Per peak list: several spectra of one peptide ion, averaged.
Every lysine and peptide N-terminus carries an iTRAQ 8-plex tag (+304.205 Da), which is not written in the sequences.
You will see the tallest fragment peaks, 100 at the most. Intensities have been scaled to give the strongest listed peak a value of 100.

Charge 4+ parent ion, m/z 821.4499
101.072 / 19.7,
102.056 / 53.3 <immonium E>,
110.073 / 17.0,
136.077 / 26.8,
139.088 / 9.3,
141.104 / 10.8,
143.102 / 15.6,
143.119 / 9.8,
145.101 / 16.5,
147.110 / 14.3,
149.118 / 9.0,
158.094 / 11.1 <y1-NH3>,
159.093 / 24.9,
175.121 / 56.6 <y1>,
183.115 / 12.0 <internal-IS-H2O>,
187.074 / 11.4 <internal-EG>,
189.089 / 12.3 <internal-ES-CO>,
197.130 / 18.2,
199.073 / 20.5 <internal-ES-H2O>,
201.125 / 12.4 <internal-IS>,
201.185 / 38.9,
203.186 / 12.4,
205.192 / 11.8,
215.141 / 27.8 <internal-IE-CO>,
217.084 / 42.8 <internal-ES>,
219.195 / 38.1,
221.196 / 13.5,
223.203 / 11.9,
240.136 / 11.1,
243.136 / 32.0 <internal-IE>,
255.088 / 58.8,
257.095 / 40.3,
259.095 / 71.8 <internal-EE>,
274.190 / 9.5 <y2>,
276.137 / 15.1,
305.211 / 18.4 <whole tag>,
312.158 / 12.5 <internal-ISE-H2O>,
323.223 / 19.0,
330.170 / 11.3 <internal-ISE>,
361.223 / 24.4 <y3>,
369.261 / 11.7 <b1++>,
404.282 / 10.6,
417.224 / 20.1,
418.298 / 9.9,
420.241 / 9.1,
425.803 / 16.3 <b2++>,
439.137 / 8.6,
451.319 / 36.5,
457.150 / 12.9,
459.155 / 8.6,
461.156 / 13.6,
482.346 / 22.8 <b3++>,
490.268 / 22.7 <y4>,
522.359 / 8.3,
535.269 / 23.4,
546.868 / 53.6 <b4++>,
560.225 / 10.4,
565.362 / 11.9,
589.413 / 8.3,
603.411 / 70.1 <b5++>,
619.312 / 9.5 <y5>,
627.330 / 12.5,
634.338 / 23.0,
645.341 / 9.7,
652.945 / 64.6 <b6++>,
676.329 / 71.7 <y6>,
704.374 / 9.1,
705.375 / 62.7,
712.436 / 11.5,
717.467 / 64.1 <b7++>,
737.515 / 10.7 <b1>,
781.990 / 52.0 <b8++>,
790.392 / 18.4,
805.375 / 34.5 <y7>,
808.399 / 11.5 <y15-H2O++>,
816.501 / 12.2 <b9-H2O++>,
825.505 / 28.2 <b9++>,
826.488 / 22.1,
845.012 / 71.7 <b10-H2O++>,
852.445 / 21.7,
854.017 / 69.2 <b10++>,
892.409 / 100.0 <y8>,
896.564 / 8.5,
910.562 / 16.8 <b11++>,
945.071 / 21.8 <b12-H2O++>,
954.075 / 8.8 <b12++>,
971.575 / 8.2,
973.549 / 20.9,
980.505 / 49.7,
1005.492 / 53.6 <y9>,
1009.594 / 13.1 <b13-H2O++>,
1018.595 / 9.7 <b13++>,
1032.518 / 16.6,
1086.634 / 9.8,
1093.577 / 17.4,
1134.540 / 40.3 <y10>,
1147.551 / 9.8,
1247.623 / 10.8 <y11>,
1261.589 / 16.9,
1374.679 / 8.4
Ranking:
- KLIELVEESGISELEISEGEESVR, probability 99%
Modified residues: only the fixed ones
Monoisotopic mass: 3281.7704 Da
Backbone bonds with an ion: 23 of 23

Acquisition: Organism of origin: Escherichia coli. The experiment used HCD for fragmentation.